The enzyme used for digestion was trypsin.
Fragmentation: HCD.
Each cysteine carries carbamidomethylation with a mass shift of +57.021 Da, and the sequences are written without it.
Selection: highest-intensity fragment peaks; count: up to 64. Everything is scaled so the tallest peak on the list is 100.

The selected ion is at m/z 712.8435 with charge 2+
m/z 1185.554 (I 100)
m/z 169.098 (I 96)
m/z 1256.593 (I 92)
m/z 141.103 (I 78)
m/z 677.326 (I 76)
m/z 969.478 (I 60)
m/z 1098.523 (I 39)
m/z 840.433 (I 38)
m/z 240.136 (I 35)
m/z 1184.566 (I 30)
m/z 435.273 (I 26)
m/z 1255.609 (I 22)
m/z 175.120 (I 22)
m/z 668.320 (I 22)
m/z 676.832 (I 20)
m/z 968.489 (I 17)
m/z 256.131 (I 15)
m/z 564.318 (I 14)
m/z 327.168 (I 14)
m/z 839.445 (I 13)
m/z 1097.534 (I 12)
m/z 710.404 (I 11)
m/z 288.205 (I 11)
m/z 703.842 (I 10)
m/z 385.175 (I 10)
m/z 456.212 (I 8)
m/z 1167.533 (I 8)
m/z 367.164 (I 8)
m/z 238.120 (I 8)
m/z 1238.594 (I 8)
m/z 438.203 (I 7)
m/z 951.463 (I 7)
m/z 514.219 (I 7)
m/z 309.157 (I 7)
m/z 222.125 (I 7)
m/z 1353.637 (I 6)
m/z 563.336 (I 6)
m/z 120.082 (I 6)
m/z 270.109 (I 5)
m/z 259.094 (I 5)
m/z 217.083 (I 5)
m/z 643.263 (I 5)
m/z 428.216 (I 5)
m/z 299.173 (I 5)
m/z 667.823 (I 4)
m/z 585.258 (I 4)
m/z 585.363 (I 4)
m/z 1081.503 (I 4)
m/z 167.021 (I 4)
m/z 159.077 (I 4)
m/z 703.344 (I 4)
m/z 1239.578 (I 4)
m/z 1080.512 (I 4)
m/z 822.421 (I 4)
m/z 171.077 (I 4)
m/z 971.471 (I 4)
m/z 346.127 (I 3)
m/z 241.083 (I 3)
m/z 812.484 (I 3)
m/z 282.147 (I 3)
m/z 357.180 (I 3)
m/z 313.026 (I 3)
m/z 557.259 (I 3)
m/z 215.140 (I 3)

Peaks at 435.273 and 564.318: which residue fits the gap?
Observed difference: 129.045. Matching residue: glutamine (Q) with deamidation. Residue mass: 129.043.

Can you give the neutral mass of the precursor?
The neutral mass is 1423.672 Da, from (m/z − 1.00728) × 2.

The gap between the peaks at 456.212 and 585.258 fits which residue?
Here the gap is 129.046, a match for glutamate (E) with its residue mass of 129.043.

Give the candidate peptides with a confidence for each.
APASEEEFQ[+0.9840]FLR - 0.99

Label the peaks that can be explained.
120.082 imm(F), 141.103 a2, 159.077 AS internal, 169.098 b2, 175.120 y1, 217.083 SE internal, 222.125 b3-H2O, 238.120 PAS-H2O internal, 240.136 b3, 241.083 EE-H2O internal, 256.131 PAS internal, 259.094 EE internal, 288.205 y2, 299.173 a4, 309.157 b4-H2O, 327.168 b4, 346.127 SEE internal, 385.175 PASE internal, 428.216 a5, 435.273 y3, 438.203 b5-H2O, 456.212 b5, 514.219 PASEE internal, 557.259 a6, 564.318 y4, 585.258 b6, 643.263 PASEEE internal, 668.320 y11-H2O(2+), 677.326 y11(2+), 703.842 parent-H2O(2+), 822.421 y6-H2O, 840.433 y6, 951.463 y7-H2O, 969.478 y7, 1080.512 y8-H2O, 1081.503 y8-NH3, 1098.523 y8, 1167.533 y9-H2O, 1185.554 y9, 1238.594 y10-H2O, 1239.578 y10-NH3, 1256.593 y10, 1353.637 y11